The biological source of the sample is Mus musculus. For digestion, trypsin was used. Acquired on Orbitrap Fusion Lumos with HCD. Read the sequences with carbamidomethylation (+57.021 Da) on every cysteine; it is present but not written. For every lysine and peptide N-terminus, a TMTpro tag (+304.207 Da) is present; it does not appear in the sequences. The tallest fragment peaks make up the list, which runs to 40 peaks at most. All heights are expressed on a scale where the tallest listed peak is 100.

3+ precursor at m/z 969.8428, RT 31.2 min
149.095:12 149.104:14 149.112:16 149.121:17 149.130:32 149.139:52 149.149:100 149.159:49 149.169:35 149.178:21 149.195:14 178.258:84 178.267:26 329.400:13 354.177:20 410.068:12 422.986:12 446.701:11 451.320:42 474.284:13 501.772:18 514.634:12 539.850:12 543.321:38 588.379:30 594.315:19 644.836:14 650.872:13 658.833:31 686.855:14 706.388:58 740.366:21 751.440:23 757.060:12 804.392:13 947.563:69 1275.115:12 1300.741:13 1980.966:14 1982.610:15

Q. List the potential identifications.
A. THYPAQQGEYQPQQPVYHK (prob. 99%)

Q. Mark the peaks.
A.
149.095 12 none
149.104 14 none
149.112 16 none
149.121 17 none
149.130 32 none
149.139 52 none
149.149 100 none
149.159 49 none
149.169 35 none
149.178 21 none
149.195 14 none
178.258 84 none
178.267 26 none
329.400 13 none
354.177 20 int QPQ
410.068 12 none
422.986 12 none
446.701 11 none
451.320 42 y1
474.284 13 y5^2
501.772 18 b6^2
514.634 12 none
539.850 12 none
543.321 38 b2
588.379 30 y2
594.315 19 b8^2
644.836 14 none
650.872 13 y8^2
658.833 31 b9^2
686.855 14 none
706.388 58 b3
740.366 21 b10^2
751.440 23 y3
757.060 12 none
804.392 13 b11^2
947.563 69 y5
1275.115 12 none
1300.741 13 y8
1980.966 14 none
1982.610 15 none

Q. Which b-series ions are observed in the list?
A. b2, b3, b6, b8, b9, b10 and b11.